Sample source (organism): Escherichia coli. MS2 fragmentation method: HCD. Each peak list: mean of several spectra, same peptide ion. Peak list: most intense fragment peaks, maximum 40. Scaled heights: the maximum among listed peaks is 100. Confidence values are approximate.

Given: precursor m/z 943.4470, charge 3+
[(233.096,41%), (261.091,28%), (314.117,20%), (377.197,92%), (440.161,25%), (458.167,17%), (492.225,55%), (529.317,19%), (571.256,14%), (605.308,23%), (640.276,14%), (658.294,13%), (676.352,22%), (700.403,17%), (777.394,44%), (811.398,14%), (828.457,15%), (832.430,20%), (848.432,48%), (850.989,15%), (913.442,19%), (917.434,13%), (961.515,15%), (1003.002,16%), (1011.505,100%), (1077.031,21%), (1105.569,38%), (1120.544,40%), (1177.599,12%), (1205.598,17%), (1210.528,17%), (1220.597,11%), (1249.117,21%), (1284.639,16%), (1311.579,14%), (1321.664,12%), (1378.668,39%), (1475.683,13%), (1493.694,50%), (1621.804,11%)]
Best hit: EMASGLSMPVGFKN[+0.9840]GTDGSLATAIN[+0.9840]AMR
Chance of being right: 99%
Competing matches: nothing close
Modified residues: deamidation on N14 and deamidation on N25 | Elemental formula: C118H194N32O42S3 | Cleavages seen: 18 of 27 | Protein match: Phospho-2-dehydro-3-deoxyheptonate aldolase, Tyr-sensitive (aroF, P00888) | Protein's organism: Escherichia coli | Residues whose order the peaks leave open: E1-M2, G5-L6, S7-M8, P9-V10, G11-F12, G15-T16, G18-S19, A26-R28
Fragment matches:
[(233.096,41%) = a(2), (261.091,28%) = b(2), (314.117,20%) = b(3)-H2O, (377.197,92%) = y(3), (440.161,25%) = unknown, (458.167,17%) = b(5)-H2O, (492.225,55%) = y(4), (529.317,19%) = PVGFK internal, (571.256,14%) = b(6)-H2O, (605.308,23%) = y(5), (640.276,14%) = unknown, (658.294,13%) = b(7)-H2O, (676.352,22%) = y(6), (700.403,17%) = unknown, (777.394,44%) = y(7), (811.398,14%) = y(16)(2+), (828.457,15%) = unknown, (832.430,20%) = unknown, (848.432,48%) = y(8), (850.989,15%) = unknown, (913.442,19%) = y(18)(2+), (917.434,13%) = unknown, (961.515,15%) = y(9), (1003.002,16%) = unknown, (1011.505,100%) = y(20)(2+), (1077.031,21%) = unknown, (1105.569,38%) = y(11), (1120.544,40%) = y(22)(2+), (1177.599,12%) = unknown, (1205.598,17%) = y(24)(2+), (1210.528,17%) = unknown, (1220.597,11%) = y(12), (1249.117,21%) = y(25)(2+), (1284.639,16%) = y(26)(2+), (1311.579,14%) = unknown, (1321.664,12%) = unknown, (1378.668,39%) = y(14), (1475.683,13%) = y(15)-H2O, (1493.694,50%) = y(15), (1621.804,11%) = y(16)]